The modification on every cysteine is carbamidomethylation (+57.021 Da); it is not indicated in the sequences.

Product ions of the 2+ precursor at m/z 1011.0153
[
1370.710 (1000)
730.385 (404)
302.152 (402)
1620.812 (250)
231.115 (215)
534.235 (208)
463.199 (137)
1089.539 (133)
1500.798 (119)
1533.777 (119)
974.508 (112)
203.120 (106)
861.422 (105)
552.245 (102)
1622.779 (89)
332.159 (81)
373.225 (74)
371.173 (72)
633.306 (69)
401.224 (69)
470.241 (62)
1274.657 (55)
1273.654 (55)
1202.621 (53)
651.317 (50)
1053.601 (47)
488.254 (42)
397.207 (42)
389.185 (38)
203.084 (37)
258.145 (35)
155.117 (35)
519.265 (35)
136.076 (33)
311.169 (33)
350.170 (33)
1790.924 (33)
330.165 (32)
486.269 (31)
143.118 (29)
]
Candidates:
1. VMAVSYPALDLMPFRPVD | moderate
2. VMAVSYPAIDLMPFRPVD | very low
The I/L forms fit the peaks equally well.
Fragment assignments (first sequence): 136.076 is Imm-Y; 203.084 is int MA; 203.120 is a2; 231.115 is b2; 258.145 is int AVS; 302.152 is b3; 330.165 is y3; 332.159 is int YPA; 350.170 is int VSY; 373.225 is a4; 389.185 is int MAVS; 397.207 is int PALD; 401.224 is b4; 470.241 is b5-H2O; 486.269 is y4; 488.254 is b5; 633.306 is b6-H2O; 651.317 is b6; 730.385 is y6; 861.422 is y7; 974.508 is y8; 1089.539 is y9; 1202.621 is y10; 1273.654 is y11; 1274.657 is y11 iso1; 1370.710 is y12; 1533.777 is y13; 1620.812 is y14; 1790.924 is y16

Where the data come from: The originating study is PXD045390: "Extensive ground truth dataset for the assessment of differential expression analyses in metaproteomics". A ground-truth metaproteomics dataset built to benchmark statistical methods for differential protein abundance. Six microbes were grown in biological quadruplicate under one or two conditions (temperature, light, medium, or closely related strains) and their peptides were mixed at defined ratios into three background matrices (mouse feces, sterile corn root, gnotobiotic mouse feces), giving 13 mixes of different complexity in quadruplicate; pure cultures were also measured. Protease for the digest: trypsin. How were the spectra acquired? On Orbitrap Exploris 480, using HCD.